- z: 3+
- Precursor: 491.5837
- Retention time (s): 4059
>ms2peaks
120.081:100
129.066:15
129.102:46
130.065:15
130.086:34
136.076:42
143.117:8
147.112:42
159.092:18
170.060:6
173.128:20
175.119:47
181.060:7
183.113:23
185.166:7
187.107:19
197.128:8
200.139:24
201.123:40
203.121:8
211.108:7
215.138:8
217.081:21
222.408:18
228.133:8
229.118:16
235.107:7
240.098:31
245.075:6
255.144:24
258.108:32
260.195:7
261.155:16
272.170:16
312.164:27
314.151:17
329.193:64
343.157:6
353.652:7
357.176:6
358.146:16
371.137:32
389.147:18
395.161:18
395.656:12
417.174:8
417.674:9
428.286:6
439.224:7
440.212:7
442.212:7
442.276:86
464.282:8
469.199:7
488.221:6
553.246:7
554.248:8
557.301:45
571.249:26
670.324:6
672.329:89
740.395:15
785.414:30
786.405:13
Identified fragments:
* 173.128 = int VT-CO
* 175.119 = y1
* 183.113 = int VT-H2O
* 201.123 = int VT
* 229.118 = int ID
* 240.098 = b2-H2O
* 255.144 = y2-NH3
* 258.108 = b2
* 272.170 = y2
* 312.164 = y3-NH3
* 329.193 = y3
* 371.137 = b3-H2O
* 389.147 = b3
* 442.276 = y4
* 488.221 = b4
* 557.301 = y5
* 571.249 = b5-H2O
* 670.324 = b6-H2O
* 672.329 = y6
* 785.414 = y7
Call: EQMVTVIDDLGPR, high
Formula: C62H105N17O22S | Theoretical neutral mass: 1471.7341 Da | Error: -3.3 ppm | Explained intensity: 50% | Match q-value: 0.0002 | From protein: PAS domain containing repressor 1 (Pasd1, J9JI72) | Protein positions: 582-594

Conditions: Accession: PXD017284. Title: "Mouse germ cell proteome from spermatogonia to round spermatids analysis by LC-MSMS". Species: Mus musculus. Recorded for this sample: material: male germ cells; time: round spermatids; fraction: fraction 1. The proteins had been digested by trypsin. Acquisition: HCD on Q Exactive HF.